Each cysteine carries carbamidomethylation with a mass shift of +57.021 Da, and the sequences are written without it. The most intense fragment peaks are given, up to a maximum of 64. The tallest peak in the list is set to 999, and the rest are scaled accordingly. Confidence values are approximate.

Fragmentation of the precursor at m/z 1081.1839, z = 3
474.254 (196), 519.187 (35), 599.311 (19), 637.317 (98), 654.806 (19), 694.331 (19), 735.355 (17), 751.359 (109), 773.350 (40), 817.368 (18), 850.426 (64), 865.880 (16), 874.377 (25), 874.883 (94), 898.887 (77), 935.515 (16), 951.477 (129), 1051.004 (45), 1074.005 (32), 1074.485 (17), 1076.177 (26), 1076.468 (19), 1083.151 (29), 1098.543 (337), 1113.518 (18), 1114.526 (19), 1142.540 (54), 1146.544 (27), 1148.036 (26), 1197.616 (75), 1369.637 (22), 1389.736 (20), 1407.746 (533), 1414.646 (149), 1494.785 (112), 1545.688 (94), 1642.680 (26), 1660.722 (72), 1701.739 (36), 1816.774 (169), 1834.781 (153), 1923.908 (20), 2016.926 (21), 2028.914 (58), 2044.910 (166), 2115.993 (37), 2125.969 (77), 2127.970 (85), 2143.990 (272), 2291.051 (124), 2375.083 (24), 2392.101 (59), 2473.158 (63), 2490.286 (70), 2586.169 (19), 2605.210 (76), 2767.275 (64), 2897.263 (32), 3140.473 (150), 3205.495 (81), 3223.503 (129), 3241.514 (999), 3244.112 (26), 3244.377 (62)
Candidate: FTCQVQHIQSANMDSSPLVFTVNYPTEK, probability 99%
Elemental formula: C142H217N37O46S2 | Calculated monoisotopic mass: 3240.5220 Da | Precursor mass error: +2.4 ppm | Share of listed intensity explained: 76% | Backbone bonds with an ion: 14 of 27 | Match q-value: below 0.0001 | Measured neutral mass: 3240.530 Da | Order taken from the database: F1-I8, S10-N12, P17-L18, P25-K28
Peak labels: 474.25 [y4]; 599.31 [y10 2+]; 637.32 [y5]; 751.36 [y6]; 773.35 [b13 2+]; 850.43 [y7]; 874.38 [b15 2+]; 951.48 [y8]; 1098.54 [y9]; 1114.53 [y20 2+]; 1142.54 [b9]; 1197.62 [y10]; 1389.74 [y12-H2O]; 1407.75 [y12]; 1414.65 [b12]; 1494.79 [y13]; 1545.69 [b13]; 1660.72 [b14]; 1816.77 [b16-H2O]; 1834.78 [b16]; 1923.91 [y17-H2O]; 2016.93 [a18]; 2044.91 [b18]; 2115.99 [a19]; 2125.97 [b19-H2O]; 2143.99 [b19]; 2291.05 [b20]; 2375.08 [b21-NH3]; 2392.10 [b21]; 2473.16 [b22-H2O]; 2605.21 [b23]; 3241.51 [prec]

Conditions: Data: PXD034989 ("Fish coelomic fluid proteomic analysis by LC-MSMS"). Proteolysis: trypsin. The mass spectrometer used for acquisition was timsTOF Pro.